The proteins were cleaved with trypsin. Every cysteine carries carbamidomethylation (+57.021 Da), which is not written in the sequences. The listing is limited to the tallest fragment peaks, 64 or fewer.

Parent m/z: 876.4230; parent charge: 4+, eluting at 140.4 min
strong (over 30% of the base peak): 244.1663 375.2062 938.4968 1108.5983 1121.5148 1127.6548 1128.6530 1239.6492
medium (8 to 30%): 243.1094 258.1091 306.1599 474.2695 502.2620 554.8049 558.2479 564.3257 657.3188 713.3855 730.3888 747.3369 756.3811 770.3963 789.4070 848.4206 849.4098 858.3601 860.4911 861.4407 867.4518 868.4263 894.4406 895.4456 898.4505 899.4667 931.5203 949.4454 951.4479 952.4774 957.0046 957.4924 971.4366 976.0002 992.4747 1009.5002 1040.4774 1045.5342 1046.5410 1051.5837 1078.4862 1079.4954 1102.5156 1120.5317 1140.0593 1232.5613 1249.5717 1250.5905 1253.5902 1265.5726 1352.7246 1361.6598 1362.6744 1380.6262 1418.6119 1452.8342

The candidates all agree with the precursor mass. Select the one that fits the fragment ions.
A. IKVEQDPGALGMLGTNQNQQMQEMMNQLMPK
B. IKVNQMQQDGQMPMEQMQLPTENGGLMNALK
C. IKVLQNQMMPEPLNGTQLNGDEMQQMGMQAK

IKVEQDPGALGMLGTNQNQQMQEMMNQLMPK, listed as A.

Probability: 99%
Annotation:
- 244.1663: y(2)
- 375.2062: y(3)
- 730.3888: y(6)
- 861.4407: y(7)
- 992.4747: y(8)
- 1121.5148: y(9)
- 1249.5717: y(10)
- 1380.6262: y(11)
- 713.3855: b(6)
- 867.4518: b(8)
- 938.4968: b(9)
- 1051.5837: b(10)
- 1108.5983: b(11)
- 554.8049: b(11)^2
- 1239.6492: b(12)
- 1352.7246: b(13)
- 1232.5613: y(10)-NH3
- 868.4263: b(17)-NH3^2
- 243.1094: NQ internal
- 258.1091: EQ internal
Another precursor seems to contribute: LANCHDFIMQFDEGYDTLVGER/3 at m/z 877.39, with y(7) 789.4070, b(7) 858.3601, y(8) 952.4774, b(8) 971.4366, y(9) 1009.5002